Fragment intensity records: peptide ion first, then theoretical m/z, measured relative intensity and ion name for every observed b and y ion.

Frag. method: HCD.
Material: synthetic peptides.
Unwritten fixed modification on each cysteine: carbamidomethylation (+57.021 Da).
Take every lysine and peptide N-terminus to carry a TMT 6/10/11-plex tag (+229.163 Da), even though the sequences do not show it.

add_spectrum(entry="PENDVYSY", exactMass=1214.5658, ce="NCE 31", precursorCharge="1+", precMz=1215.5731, ms2={
    456.266: (130, "b2"),
    570.308: (90, "b3"),
    685.335: (999, "b4"),
    784.404: (330, "b5"),
    947.467: (230, "b6"),
    1034.499: (110, "b7")
})

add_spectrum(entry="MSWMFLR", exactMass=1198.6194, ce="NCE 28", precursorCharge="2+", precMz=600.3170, ms2={
    175.119: (999, "y1"),
    288.203: (40, "y2"),
    361.211: (290, "b1"),
    435.271: (30, "y3"),
    448.243: (90, "b2"),
    566.312: (50, "y4"),
    634.322: (200, "b3"),
    765.363: (490, "b4"),
    839.423: (250, "y6"),
    912.431: (529, "b5"),
    1025.515: (310, "b6")
})

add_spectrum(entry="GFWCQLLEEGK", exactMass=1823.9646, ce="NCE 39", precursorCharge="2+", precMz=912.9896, ms2={
    287.192: (589, "b1"),
    376.276: (340, "y1"),
    433.297: (999, "y2"),
    434.260: (779, "b2"),
    562.340: (500, "y3"),
    620.339: (330, "b3"),
    691.382: (380, "y4"),
    780.370: (270, "b4"),
    804.466: (380, "y5"),
    908.429: (460, "b5"),
    917.551: (200, "y6"),
    1021.513: (350, "b6"),
    1045.609: (80, "y7"),
    1134.597: (180, "b7"),
    1205.640: (120, "y8"),
    1263.639: (120, "b8"),
    1391.719: (50, "y9"),
    1392.682: (60, "b9")
})

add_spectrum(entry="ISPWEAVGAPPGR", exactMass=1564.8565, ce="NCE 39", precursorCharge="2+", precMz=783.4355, ms2={
    175.119: (469, "y1"),
    232.140: (49, "y2"),
    329.193: (185, "y3"),
    343.254: (974, "b1"),
    426.246: (999, "y4"),
    430.286: (752, "b2"),
    497.283: (160, "y5"),
    527.339: (49, "b3"),
    554.305: (345, "y6"),
    612.312: (49, "y12^2"),
    653.373: (185, "y7"),
    713.418: (271, "b4"),
    724.410: (555, "y8"),
    842.461: (542, "b5"),
    853.453: (197, "y9"),
    913.498: (419, "b6"),
    1012.567: (123, "b7"),
    1039.532: (148, "y10"),
    1069.588: (271, "b8"),
    1136.585: (506, "y11"),
    1140.625: (123, "b9"),
    1223.617: (530, "y12")
})

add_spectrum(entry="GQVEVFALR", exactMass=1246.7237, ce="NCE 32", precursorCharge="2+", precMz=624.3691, ms2={
    175.119: (999, "y1"),
    287.192: (150, "b1"),
    288.203: (50, "y2"),
    359.240: (70, "y3"),
    415.250: (240, "b2"),
    506.309: (60, "y4"),
    514.319: (200, "b3"),
    605.377: (350, "y5"),
    643.361: (709, "b4"),
    734.420: (130, "y6"),
    742.430: (839, "b5"),
    833.488: (170, "y7"),
    889.498: (529, "b6"),
    960.535: (789, "b7"),
    961.547: (539, "y8"),
    1073.619: (350, "b8")
})

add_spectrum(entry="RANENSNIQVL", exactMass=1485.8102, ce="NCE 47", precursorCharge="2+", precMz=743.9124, ms2={
    132.102: (110, "y1"),
    231.170: (50, "y2"),
    386.271: (140, "b1"),
    407.722: (280, "b5^2"),
    451.238: (370, "b6^2"),
    457.308: (40, "b2"),
    508.260: (999, "b7^2"),
    564.802: (90, "b8^2"),
    571.351: (60, "b3"),
    628.831: (30, "b9^2"),
    673.388: (20, "y6"),
    700.394: (130, "b4"),
    814.437: (120, "b5"),
    901.469: (120, "b6"),
    1015.512: (519, "b7"),
    1128.596: (40, "b8")
})

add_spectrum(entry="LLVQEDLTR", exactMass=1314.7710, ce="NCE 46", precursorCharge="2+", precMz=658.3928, ms2={
    175.119: (999, "y1"),
    276.167: (170, "y2"),
    343.254: (949, "b1"),
    389.251: (709, "y3"),
    456.338: (829, "b2"),
    504.278: (140, "y4"),
    555.407: (390, "b3"),
    633.320: (30, "y5"),
    683.465: (120, "b4"),
    761.379: (40, "y6"),
    812.508: (40, "b5"),
    860.447: (50, "y7"),
    927.535: (140, "b6"),
    973.531: (60, "y8")
})

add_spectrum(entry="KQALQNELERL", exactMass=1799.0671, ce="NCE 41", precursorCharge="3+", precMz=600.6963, ms2={
    132.102: (50, "y1"),
    288.203: (430, "y2"),
    294.218: (360, "b1^2"),
    358.247: (779, "b2^2"),
    393.766: (999, "b3^2"),
    417.246: (300, "y3"),
    450.308: (579, "b4^2"),
    514.337: (789, "b5^2"),
    530.330: (260, "y4"),
    571.358: (879, "b6^2"),
    587.428: (170, "b1"),
    635.880: (719, "b7^2"),
    659.372: (90, "y5"),
    692.422: (110, "b8^2"),
    715.487: (130, "b2"),
    756.943: (180, "b9^2"),
    773.415: (210, "y6"),
    786.524: (120, "b3"),
    899.608: (90, "b4"),
    901.474: (260, "y7"),
    1014.558: (110, "y8"),
    1085.595: (130, "y9"),
    1213.654: (90, "y10")
})

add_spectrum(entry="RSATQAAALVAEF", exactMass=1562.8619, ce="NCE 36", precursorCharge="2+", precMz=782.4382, ms2={
    166.086: (50, "y1"),
    295.129: (10, "y2"),
    366.166: (10, "y3"),
    422.746: (80, "b6^2"),
    458.264: (320, "b7^2"),
    493.783: (999, "b8^2"),
    550.325: (749, "b9^2"),
    599.859: (250, "b10^2"),
    635.377: (110, "b11^2"),
    699.899: (50, "b12^2"),
    844.484: (10, "b6"),
    915.521: (30, "b7"),
    986.558: (120, "b8"),
    1099.642: (90, "b9"),
    1198.711: (30, "b10"),
    1269.748: (20, "b11")
})